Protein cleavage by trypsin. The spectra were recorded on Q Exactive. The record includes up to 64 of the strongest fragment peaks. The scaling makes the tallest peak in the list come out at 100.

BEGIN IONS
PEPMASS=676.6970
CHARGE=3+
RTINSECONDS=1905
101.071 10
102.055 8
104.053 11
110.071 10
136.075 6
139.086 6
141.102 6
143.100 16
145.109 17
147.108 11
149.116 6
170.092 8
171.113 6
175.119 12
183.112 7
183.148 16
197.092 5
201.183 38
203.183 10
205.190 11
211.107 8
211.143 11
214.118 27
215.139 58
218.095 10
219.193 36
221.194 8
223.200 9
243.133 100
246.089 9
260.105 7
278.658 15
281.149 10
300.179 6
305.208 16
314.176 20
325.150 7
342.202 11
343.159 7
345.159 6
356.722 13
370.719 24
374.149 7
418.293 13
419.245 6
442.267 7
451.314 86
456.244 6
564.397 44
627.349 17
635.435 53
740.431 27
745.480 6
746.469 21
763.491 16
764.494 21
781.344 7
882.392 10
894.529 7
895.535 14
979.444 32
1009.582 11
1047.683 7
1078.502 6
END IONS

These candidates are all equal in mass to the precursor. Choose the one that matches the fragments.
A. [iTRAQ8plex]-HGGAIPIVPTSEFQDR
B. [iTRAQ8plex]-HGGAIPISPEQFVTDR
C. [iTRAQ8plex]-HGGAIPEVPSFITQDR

A = [iTRAQ8plex]-HGGAIPIVPTSEFQDR.

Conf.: 0.99
Ion assignments: 101.07 = imm. Q, 102.06 = imm. E, 110.07 = imm. H, 175.12 = y1, 278.66 = b3^2, 314.18 = b4^2, 370.72 = b5^2, 419.25 = b6^2, 442.27 = b1, 627.35 = b4, 740.43 = b5, 781.34 = y6, 882.39 = y7, 979.44 = y8, 1078.50 = y9